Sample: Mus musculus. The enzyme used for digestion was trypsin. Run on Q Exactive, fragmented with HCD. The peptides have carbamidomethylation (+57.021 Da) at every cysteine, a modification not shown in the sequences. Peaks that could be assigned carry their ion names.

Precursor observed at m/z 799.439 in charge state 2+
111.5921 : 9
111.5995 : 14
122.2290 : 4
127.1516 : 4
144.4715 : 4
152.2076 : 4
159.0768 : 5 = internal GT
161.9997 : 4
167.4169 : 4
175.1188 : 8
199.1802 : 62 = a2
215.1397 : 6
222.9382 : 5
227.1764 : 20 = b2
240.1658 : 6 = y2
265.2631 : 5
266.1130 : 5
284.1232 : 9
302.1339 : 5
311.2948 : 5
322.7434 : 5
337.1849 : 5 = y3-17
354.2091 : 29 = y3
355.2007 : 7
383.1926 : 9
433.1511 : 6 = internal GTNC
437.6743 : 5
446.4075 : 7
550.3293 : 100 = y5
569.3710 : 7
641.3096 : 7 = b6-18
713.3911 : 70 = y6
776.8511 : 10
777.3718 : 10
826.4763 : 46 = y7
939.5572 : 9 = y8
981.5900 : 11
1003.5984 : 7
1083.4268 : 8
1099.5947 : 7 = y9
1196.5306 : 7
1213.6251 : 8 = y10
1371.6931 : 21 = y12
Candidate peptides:
1. LIGTNCIIYPVNSK(+6.02), 99%
Intensity explained: 68%; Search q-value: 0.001